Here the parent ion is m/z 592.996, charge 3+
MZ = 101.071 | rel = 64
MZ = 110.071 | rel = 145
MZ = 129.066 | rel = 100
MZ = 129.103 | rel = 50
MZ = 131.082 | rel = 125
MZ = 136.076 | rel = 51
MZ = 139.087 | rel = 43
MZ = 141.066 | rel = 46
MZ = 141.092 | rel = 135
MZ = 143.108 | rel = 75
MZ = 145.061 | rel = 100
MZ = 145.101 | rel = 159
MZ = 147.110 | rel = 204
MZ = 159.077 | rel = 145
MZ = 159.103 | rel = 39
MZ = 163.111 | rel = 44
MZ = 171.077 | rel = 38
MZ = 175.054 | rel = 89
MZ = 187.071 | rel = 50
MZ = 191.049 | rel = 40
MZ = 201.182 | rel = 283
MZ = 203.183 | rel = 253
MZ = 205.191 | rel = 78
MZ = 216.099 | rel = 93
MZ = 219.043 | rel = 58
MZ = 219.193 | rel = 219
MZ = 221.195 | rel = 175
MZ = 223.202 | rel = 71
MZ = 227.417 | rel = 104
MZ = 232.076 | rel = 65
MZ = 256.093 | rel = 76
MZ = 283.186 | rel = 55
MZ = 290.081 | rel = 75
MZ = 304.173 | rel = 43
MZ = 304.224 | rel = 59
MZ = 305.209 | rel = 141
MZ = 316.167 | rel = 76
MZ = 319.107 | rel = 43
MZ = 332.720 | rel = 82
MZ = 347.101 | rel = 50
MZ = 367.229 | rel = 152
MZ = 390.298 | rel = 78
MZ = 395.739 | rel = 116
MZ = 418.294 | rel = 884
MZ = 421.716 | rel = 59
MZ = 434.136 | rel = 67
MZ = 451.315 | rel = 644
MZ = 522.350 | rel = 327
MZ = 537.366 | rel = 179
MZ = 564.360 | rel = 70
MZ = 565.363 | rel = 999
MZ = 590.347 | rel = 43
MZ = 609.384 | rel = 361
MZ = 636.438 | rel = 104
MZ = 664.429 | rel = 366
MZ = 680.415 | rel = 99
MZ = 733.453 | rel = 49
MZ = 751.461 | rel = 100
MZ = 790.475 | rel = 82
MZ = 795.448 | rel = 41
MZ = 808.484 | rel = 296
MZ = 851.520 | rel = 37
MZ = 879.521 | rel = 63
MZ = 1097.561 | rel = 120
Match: [+304.2054]-LFVSGACDASAK[+304.2054] (99%)
Calculated monoisotopic mass: 1775.9701 Da
Protein match: G protein subunit beta 1 (GNB1, A0A452E4A8)
Location: 183-194
Taxon: Capra hircus
Observed mass: 1775.966 Da
Order not shown by the fragments: none
Assignments: y1 at 451.315, y2 at 522.350, y3 at 609.384, y4 at 680.415, y5 at 795.448, b1 at 418.294, b2 at 565.363, b3 at 664.429, b4 at 751.461, b5 at 808.484, b6 at 879.521, b8 at 1097.561, b4-H2O at 733.453, b5-H2O at 790.475, a1 at 390.298, a2 at 537.366, a3 at 636.438, a6 at 851.520, int. GA-CO at 101.071, int. GA at 129.066, int. AS-CO at 131.082, int. AS-H2O at 141.066, int. SG at 145.061, int. AS at 159.077, int. AC at 175.054, int. DA at 187.071, int. CD-CO at 191.049, int. SGA at 216.099, int. CD at 219.043, int. GAC at 232.076, int. ACD at 290.081, int. SGAC at 319.107, int. GACD at 347.101, cleaved tag at 305.209

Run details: Source organism: Capra hircus. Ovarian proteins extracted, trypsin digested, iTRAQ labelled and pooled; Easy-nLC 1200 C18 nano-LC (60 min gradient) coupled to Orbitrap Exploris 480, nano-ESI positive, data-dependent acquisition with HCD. Conditions of this sample: strain: Anhui white goat; material: ovary; itraq mix: prepubertal and pubertal ovaries. Proteolysis was carried out with trypsin.